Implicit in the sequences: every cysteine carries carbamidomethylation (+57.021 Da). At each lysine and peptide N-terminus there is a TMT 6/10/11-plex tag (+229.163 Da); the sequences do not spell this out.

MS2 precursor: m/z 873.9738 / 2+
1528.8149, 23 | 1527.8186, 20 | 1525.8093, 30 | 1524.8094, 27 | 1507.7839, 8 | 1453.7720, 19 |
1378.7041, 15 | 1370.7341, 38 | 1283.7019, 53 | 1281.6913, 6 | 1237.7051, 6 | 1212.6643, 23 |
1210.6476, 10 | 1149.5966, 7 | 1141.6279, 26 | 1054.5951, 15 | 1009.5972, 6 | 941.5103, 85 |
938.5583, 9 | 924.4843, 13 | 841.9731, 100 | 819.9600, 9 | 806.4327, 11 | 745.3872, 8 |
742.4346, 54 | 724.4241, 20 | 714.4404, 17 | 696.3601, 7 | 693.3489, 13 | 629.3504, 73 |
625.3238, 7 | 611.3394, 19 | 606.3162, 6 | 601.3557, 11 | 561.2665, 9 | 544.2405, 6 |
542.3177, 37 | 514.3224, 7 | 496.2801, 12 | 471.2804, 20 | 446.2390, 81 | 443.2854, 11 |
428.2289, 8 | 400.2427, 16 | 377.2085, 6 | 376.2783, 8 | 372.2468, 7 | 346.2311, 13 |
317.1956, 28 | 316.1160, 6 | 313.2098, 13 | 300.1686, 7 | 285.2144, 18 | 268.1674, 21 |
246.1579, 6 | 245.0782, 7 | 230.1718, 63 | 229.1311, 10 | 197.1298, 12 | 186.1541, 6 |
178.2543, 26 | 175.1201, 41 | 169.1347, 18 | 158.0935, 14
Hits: {"M[+15.9949]SAASIPVALDEAAR": "99%"}
Elemental formula: C71[13C]4H128N19[15N]O25S; Monoisotopic mass: 1745.9185 Da; Explained intensity: 70%; Cleavages seen: 12 of 14; Protein match: Beta-ketoacyl-[acyl-carrier-protein] synthase III (fabH, B8FRS6); Observed mass: 1745.933 Da; Cleavage: one end was not made by the enzyme; Residues whose order the peaks leave open: P7-V8, A9-L10
Matched peaks:
- p-CH4SO++, 841.97
- y9, 941.51
- y4, 446.24
- b5-CH4SO, 629.35
- whole tag, 230.17
- b6-CH4SO, 742.43
- y13, 1283.70
- y1, 175.12
- y14, 1370.73
- b4-CH4SO, 542.32
- y3, 317.20
- y11, 1141.63
- y12, 1212.66
- int. PVA, 268.17
- b3-CH4SO, 471.28
- b2-CH4SO, 400.24
- y10, 1054.60
- y1-NH3, 158.09
- b5, 693.35
- y9-NH3, 924.48
- int. PVALD, 496.28
- b6, 806.43
- y2-NH3, 229.13
- b8-CH4SO, 938.56
- y5, 561.27
- y4-H2O, 428.23
- y7, 745.39
- y3-NH3, 300.17
- int. PVALDE, 625.32
- int. DEA, 316.12
- y2, 246.16
- b1, 377.21
- y5-NH3, 544.24
- b4, 606.32
- b9-CH4SO, 1009.60
- b11-CH4SO, 1237.71

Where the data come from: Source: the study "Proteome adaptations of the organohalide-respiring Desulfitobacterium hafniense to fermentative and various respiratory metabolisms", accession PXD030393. Sample origin: Desulfitobacterium hafniense DCB-2. The sample: strain: DCB-2; material: cells; extract: OFF-Gel peptide fraction; fraction: 02. Proteins were cut into peptides with trypsin. For these measurements the instrument was Orbitrap Fusion Lumos and fragmentation was done by HCD.